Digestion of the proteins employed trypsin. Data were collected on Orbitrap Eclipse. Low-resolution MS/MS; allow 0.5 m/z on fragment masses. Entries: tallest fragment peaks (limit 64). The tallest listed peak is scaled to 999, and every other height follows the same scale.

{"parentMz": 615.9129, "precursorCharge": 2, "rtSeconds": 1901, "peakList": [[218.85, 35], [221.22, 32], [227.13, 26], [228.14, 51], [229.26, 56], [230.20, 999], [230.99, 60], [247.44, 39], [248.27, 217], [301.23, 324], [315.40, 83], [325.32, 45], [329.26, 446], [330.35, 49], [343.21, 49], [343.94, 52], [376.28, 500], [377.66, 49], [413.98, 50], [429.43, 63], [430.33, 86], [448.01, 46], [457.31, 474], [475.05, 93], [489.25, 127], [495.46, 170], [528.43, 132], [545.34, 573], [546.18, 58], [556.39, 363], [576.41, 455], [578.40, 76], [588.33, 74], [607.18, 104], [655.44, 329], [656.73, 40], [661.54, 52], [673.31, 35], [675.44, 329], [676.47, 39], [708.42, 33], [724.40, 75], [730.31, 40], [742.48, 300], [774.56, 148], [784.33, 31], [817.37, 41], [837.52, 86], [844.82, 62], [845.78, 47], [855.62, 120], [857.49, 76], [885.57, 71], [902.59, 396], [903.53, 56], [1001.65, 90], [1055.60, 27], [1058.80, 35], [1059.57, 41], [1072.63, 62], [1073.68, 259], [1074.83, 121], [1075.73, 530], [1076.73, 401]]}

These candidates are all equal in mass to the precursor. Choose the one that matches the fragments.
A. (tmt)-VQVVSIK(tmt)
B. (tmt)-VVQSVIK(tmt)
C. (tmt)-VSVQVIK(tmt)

A, that is, (tmt)-VQVVSIK(tmt).

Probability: 99%
Ion assignments: a1 = 301.23 | b1 = 329.26 | y1 = 376.28 | a2 = 429.43 | b2 = 457.31 | y2 = 489.25 | a3 = 528.43 | b3 = 556.39 | y3 = 576.41 | p-H2O++ = 607.18 | b4 = 655.44 | y4 = 675.44 | y4 13C = 676.47 | b5-H2O = 724.40 | b5 = 742.48 | y5 = 774.56 | b6-H2O = 837.52 | b6 = 855.62 | y6-NH3 = 885.57 | y6 = 902.59 | y6 13C = 903.53